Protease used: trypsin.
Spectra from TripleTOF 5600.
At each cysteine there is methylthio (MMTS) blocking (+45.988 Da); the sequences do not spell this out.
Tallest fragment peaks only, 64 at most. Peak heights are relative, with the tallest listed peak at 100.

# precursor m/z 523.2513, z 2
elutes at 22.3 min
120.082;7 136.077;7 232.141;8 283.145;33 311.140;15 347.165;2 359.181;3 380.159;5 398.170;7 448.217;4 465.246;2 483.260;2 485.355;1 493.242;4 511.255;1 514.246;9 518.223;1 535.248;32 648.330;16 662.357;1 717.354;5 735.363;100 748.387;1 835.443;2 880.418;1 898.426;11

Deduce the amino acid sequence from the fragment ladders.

Precursor m/z 523.2513, charge 2+, neutral mass 1044.488 Da.

y series, read from the C-terminus, beginning at water plus a proton (19.018):
y2 232.141: +213.123 = maybe G + R, or N + V; order not shown
y3 347.165: +115.024 = D
y4 448.217: +101.052 = T
y5 535.248: +87.031 = S
y6 648.330: +113.082 = L/I
y7 735.363: +87.033 = S
y8 898.426: +163.063 = Y
From the last y ion to the whole peptide (MH+): 147.07 = F

b ions in order from the N-terminus, measured from a proton (1.007):
b2 311.140: +310.133 = maybe F + Y; order not shown
b3 398.170: +87.030 = S
b4 511.255: +113.085 = L/I

From these steps alone: FYSLSTD[gap 213.123]. L stands for leucine or isoleucine, which have the same mass.

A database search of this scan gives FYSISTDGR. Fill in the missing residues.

Gap 213.123 -> GR (213.123)
The whole peptide comes to 1044.488 Da, against 1044.488 measured.

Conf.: 99%
Ions assigned: F immonium (120.082), Y immonium (136.077), y2 (232.141), a2 (283.145), b2 (311.140), y3 (347.165), y7-H2O++ (359.181), b3-H2O (380.159), b3 (398.170), y4 (448.217), a4 (483.260), b4-H2O (493.242), b4 (511.255), precursor-H2O++ (514.246), y5-NH3 (518.223), y5 (535.248), y6 (648.330), y7-H2O (717.354), y7 (735.363), y8-H2O (880.418), y8 (898.426)